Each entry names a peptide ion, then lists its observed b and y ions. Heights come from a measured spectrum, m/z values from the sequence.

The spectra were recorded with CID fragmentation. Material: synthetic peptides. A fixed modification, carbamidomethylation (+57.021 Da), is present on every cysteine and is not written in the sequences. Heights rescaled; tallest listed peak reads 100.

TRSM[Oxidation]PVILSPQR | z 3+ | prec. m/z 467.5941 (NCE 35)
<peaks>
173.098 1 b3²⁺
175.119 3 y1
200.619 4 y3²⁺
244.135 4 y4²⁺
246.615 2 b4²⁺
258.156 4 b2
295.142 4 b5²⁺
300.677 9 y5²⁺
303.178 2 y2
344.676 85 b6²⁺
345.188 26 b3
357.219 7 y6²⁺
400.230 29 y3
401.218 100 b7²⁺
406.753 1 y7²⁺
455.279 12 y8²⁺
457.760 78 b8²⁺
487.262 41 y4
492.223 13 b4
501.276 33 b9²⁺
572.313 1 y10²⁺
589.276 1 b5
600.346 61 y5
613.832 4 b11²⁺
650.364 1 y11²⁺
688.345 12 b6
713.430 65 y6
801.429 7 b7
812.499 1 y7
909.552 1 y8
914.513 1 b8
1001.545 1 b9
</peaks>

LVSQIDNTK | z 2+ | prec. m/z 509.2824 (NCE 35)
<peaks>
147.113 1 y1
213.160 22 b2
248.160 2 y2
300.192 3 b3
359.690 1 y6²⁺
362.203 4 y3
403.206 14 y7²⁺
428.250 3 b4
452.740 2 y8²⁺
477.230 13 y4
541.334 5 b5
590.314 13 y5
656.361 3 b6
718.373 6 y6
770.404 1 b7
805.405 100 y7
871.452 1 b8
904.473 2 y8
</peaks>

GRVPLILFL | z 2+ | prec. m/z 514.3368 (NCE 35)
<peaks>
214.130 1 b2
262.171 1 b5²⁺
279.170 17 y2
313.198 1 b3
318.713 1 b6²⁺
375.255 4 b7²⁺
392.254 8 y3
410.251 1 b4
448.789 100 b8²⁺
485.826 1 y8²⁺
505.338 15 y4
523.335 1 b5
618.422 1 y5
636.419 11 b6
715.475 1 y6
749.503 25 b7
814.544 1 y7
896.572 3 b8
</peaks>

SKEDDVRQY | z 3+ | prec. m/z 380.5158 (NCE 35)
<peaks>
173.092 1 b3²⁺
182.081 14 y1
216.134 3 b2
230.606 2 b4²⁺
233.624 1 y3²⁺
283.158 11 y4²⁺
288.119 21 b5²⁺
310.140 4 y2
337.653 33 b6²⁺
340.672 2 y5²⁺
345.177 1 b3
415.704 19 b7²⁺
460.204 4 b4
462.707 4 y7²⁺
466.241 71 y3
479.733 100 b8²⁺
526.754 1 y8²⁺
565.309 7 y4
575.231 39 b5
674.299 1 b6
680.336 1 y5
830.400 1 b7
</peaks>

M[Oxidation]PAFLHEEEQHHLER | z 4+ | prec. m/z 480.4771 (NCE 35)
<peaks>
152.584 1 y2²⁺
175.119 6 y1
185.440 2 y4³⁺
231.126 1 y5³⁺
245.095 4 b2
273.812 1 y6³⁺
277.656 20 y4²⁺
304.162 3 y2
316.133 2 b3
346.185 3 y5²⁺
357.176 8 b6²⁺
359.841 1 y8³⁺
402.855 2 y9³⁺
410.215 5 y6²⁺
417.246 10 y3
448.541 37 y10³⁺
455.868 3 b11³⁺
463.201 4 b4
486.218 8 b8²⁺
486.236 8 y11³⁺
501.554 4 b12³⁺
535.259 19 y12³⁺
539.249 8 b13³⁺
539.257 8 y8²⁺
550.740 4 b9²⁺
554.305 6 y4
558.938 53 y13³⁺
576.285 8 b5
582.263 16 b14³⁺
591.289 100 y14³⁺
603.779 21 y9²⁺
614.769 5 b10²⁺
672.308 4 y10²⁺
691.363 2 y5
713.344 1 b6
728.850 2 y11²⁺
751.828 1 b12²⁺
802.384 2 y12²⁺
808.370 1 b13²⁺
819.422 1 y6
948.465 1 y7
971.429 1 b8
1077.507 1 y8
1228.530 1 b10
</peaks>

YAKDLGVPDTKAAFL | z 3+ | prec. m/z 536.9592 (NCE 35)
<peaks>
182.105 1 b3²⁺
235.108 1 b2
275.173 1 y5²⁺
279.170 2 y2
296.160 1 b5²⁺
350.207 1 y3
363.203 1 b3
374.205 10 b7²⁺
383.211 1 y7²⁺
421.245 1 y4
422.732 12 b8²⁺
431.737 100 y8²⁺
478.230 1 b4
480.245 3 b9²⁺
481.271 2 y9²⁺
530.769 1 b10²⁺
549.340 1 y5
566.324 1 y11²⁺
591.314 1 b5
594.817 1 b11²⁺
630.335 2 b12²⁺
648.335 5 b6
650.387 2 y6
665.854 7 b13²⁺
687.885 2 y13²⁺
723.404 1 y14²⁺
739.388 22 b14²⁺
747.404 52 b7
765.414 2 y7
844.456 2 b8
862.467 12 y8
959.483 1 b9
961.535 1 y9
1018.557 1 y10
</peaks>

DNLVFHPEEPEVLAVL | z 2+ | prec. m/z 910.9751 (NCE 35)
<peaks>
302.207 1 y3
343.161 1 b3
415.292 1 y4
442.230 1 b4
514.360 1 y5
541.251 1 b9²⁺
589.298 1 b5
643.403 1 y6
654.299 1 b11²⁺
690.364 1 y12²⁺
703.833 8 b12²⁺
726.357 2 b6
739.898 5 y13²⁺
740.455 4 y7
760.375 22 b13²⁺
795.894 100 b14²⁺
796.440 100 y14²⁺
823.410 4 b7
845.428 92 b15²⁺
853.462 4 y15²⁺
869.498 2 y8
952.452 1 b8
998.540 1 y9
1081.495 4 b9
1095.593 1 y10
1178.548 1 b10
1232.652 1 y11
1307.590 1 b11
1379.721 1 y12
1406.659 3 b12
1478.789 1 y13
1519.743 2 b13
1590.780 1 b14
1591.873 1 y14
1689.848 1 b15
</peaks>

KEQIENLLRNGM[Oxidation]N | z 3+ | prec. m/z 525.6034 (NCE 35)
<peaks>
250.147 1 b4²⁺
258.145 1 b2
280.096 4 y2
314.669 4 b5²⁺
337.118 2 y3
360.677 13 y6²⁺
371.690 10 b6²⁺
386.203 4 b3
417.219 8 y7²⁺
428.232 66 b7²⁺
451.161 16 y4
474.240 6 y8²⁺
484.774 31 b8²⁺
499.287 19 b4
538.761 2 y9²⁺
562.825 43 b9²⁺
595.303 4 y10²⁺
607.262 30 y5
619.846 10 b10²⁺
628.330 11 b5
648.357 18 b11²⁺
659.333 5 y11²⁺
720.346 33 y6
721.875 100 b12²⁺
723.854 23 y12²⁺
742.373 32 b6
833.430 3 y7
855.457 26 b7
947.473 1 y8
968.541 1 b8
1076.515 1 y9
1124.642 1 b9
1295.707 1 b11
</peaks>

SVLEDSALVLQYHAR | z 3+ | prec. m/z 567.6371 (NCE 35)
<peaks>
175.119 1 y1
187.108 40 b2
192.111 1 y3²⁺
246.156 2 y2
300.192 14 b3
337.672 2 y5²⁺
383.215 3 y3
394.214 4 y6²⁺
429.234 9 b4
500.290 10 y8²⁺
535.809 8 y9²⁺
544.261 5 b5
546.278 9 y4
579.325 16 y10²⁺
631.293 2 b6
636.838 72 y11²⁺
674.337 5 y5
701.360 100 y12²⁺
702.330 90 b7
728.378 3 b13²⁺
763.896 2 b14²⁺
787.421 5 y6
807.436 3 y14²⁺
815.415 2 b8
886.489 2 y7
914.483 1 b9
999.573 1 y8
1027.567 1 b10
1070.611 1 y9
1155.626 1 b11
1157.643 1 y10
1272.670 1 y11
</peaks>

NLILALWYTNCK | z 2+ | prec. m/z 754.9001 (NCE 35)
<peaks>
228.134 4 b2
307.143 12 y2
341.218 32 b3
421.186 79 y3
436.192 1 y6²⁺
454.302 12 b4
522.234 59 y4
525.340 26 b5
528.253 1 y8²⁺
584.795 1 y9²⁺
638.424 44 b6
641.337 14 y10²⁺
685.297 73 y5
697.879 1 y11²⁺
824.503 38 b7
871.377 100 y6
984.461 49 y7
987.566 36 b8
1055.498 44 y8
1088.614 79 b9
1168.582 58 y9
1202.657 7 b10
1281.666 17 y10
1362.688 5 b11
1394.750 1 y11
</peaks>

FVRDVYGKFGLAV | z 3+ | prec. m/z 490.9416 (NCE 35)
<peaks>
189.123 5 y2
202.126 1 b3²⁺
247.144 1 b2
259.640 2 b4²⁺
302.207 1 y3
309.174 4 b5²⁺
317.700 1 y6²⁺
346.211 2 y7²⁺
359.229 1 y4
390.706 13 b6²⁺
403.245 2 b3
419.216 2 b7²⁺
427.742 12 y8²⁺
477.276 1 y9²⁺
483.264 1 b8²⁺
506.297 2 y5
518.272 4 b4
556.798 1 b9²⁺
585.309 2 b10²⁺
612.840 6 y11²⁺
617.341 12 b5
634.392 2 y6
641.851 23 b11²⁺
662.375 1 y12²⁺
677.369 100 b12²⁺
691.414 23 y7
780.404 10 b6
837.425 3 b7
854.477 4 y8
953.545 1 y9
965.520 1 b8
1112.589 1 b9
1169.610 1 b10
</peaks>

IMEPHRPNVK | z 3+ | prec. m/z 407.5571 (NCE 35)
<peaks>
147.113 3 y1
229.142 1 y4²⁺
245.132 11 b2
246.181 1 y2
304.647 1 b5²⁺
307.193 2 y5²⁺
360.224 1 y3
374.174 12 b3
375.722 7 y6²⁺
382.697 3 b6²⁺
424.248 29 y7²⁺
431.224 1 b7²⁺
457.277 2 y4
471.227 3 b4
488.245 3 b8²⁺
488.770 61 y8²⁺
537.779 4 b9²⁺
554.290 100 y9²⁺
608.286 1 b5
613.378 1 y5
750.437 1 y6
764.387 1 b6
847.490 1 y7
</peaks>

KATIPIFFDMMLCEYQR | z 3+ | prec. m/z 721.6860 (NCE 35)
<peaks>
207.639 1 b4²⁺
256.166 1 b5²⁺
298.145 1 y4²⁺
301.187 4 b3
303.178 19 y2
378.161 12 y5²⁺
386.242 2 b7²⁺
414.271 26 b4
434.703 20 y6²⁺
459.776 3 b8²⁺
466.241 29 y3
500.223 11 y7²⁺
511.324 1 b5
517.289 3 b9²⁺
565.743 4 y8²⁺
582.810 6 b10²⁺
595.283 41 y4
623.257 5 y9²⁺
624.408 10 b6
648.330 32 b11²⁺
704.872 48 b12²⁺
755.314 100 y5
770.325 6 y11²⁺
771.476 11 b7
784.887 10 b13²⁺
826.867 5 y12²⁺
849.409 16 b14²⁺
868.398 47 y6
875.393 21 y13²⁺
918.545 5 b8
930.940 15 b15²⁺
931.936 8 y14²⁺
982.459 4 y15²⁺
999.439 15 y7
1017.978 9 y16²⁺
1033.572 13 b9
1130.479 3 y8
1164.612 13 b10
1245.506 3 y9
1295.653 15 b11
1392.574 1 y10
1408.737 7 b12
1568.767 1 b13
1862.864 1 y14
</peaks>